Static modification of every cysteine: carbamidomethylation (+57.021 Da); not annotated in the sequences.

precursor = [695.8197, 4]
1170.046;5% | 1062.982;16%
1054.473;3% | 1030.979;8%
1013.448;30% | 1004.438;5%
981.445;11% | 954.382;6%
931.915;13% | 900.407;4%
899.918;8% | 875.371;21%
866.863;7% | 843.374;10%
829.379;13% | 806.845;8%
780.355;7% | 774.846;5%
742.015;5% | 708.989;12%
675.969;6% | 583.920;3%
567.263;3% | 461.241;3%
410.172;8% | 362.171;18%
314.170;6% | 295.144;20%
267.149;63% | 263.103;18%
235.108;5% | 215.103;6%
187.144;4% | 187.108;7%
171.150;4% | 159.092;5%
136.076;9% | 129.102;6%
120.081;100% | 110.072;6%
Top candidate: FFFDVVYIHNGTEEKEEEM(ox)SWK
Confidence: 0.90
Modifications: oxidation on M19 | Monoisotopic mass: 2779.2476 Da | Explained intensity: 98% | From protein: BRISC and BRCA1-A complex member 1 (BABAM1, Q9NWV8) | Residues: 241-262 | Taxon: Homo sapiens | Order taken from the database: N10-K15, M19-K22
Matched peaks: imm. F 120.08; a2 267.15; y16^2 1013.45; y14^2 875.37; b2 295.14; int(FDV) 362.17; int(FD) 263.10; y17^2 1062.98; y20^3 829.38; y15^2 931.92; y17^3 708.99; y16-CH4SO^2 981.45; y14-CH4SO^2 843.37; imm. Y 136.08; int(FFD) 410.17; y17-CH4SO^2 1030.98; y15-CH4SO^2 899.92; y13^2 806.85; y19^3 780.36; y14-NH3^2 866.86; int(DV-CO) 187.11; y7 954.38; y1-H2O 129.10; y16^3 675.97; int(DV) 215.10; imm. H 110.07; int(DVV) 314.17; y18^3 742.02; y16-H2O^2 1004.44; y13-CH4SO^2 774.85; imm. W 159.09; int(FD-CO) 235.11; y19^2 1170.05; y14^3 583.92; y4 567.26; y17-NH3^2 1054.47; int(FDVV) 461.24

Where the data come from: Sample: Homo sapiens. The peptide ions were fragmented by HCD.